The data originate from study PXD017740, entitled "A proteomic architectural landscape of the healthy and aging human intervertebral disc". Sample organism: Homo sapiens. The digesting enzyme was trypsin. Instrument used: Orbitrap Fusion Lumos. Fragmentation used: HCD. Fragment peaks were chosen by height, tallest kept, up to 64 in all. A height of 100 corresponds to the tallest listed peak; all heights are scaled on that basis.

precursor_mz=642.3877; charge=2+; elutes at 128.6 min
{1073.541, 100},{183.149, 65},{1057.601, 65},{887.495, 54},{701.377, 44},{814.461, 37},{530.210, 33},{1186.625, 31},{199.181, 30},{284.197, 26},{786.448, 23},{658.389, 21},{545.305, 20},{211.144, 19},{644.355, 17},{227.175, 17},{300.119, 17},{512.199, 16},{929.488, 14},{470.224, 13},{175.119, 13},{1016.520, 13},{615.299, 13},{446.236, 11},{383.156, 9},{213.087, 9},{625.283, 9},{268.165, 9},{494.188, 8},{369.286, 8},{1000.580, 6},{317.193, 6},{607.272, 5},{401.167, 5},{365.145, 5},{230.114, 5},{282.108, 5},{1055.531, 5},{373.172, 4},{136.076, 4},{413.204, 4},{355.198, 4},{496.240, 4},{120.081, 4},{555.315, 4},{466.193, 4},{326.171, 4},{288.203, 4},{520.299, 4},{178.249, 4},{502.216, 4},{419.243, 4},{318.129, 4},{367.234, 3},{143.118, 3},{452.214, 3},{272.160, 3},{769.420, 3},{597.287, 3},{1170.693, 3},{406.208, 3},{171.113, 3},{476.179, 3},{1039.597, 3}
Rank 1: LLGLTQLVEAAR 0.99
Formula: C57H102N16O17; Calculated mass: 1282.7609 Da; Precursor error: -0.0 ppm; Source protein: Soluble scavenger receptor cysteine-rich domain-containing protein SSC5D (SSC5D, A1L4H1); Organism: Homo sapiens; Termini: one end was not made by the enzyme
Annotation: 175.119 (y1), 199.181 (a2), 227.175 (b2), 272.160 (int GLT), 284.197 (b3), 317.193 (y3), 446.236 (y4), 520.299 (y10-H2O^2+), 545.305 (y5), 658.389 (y6), 769.420 (y7-NH3), 786.448 (y7), 887.495 (y8), 1000.580 (y9), 1039.597 (y10-H2O), 1057.601 (y10), 1170.693 (y11)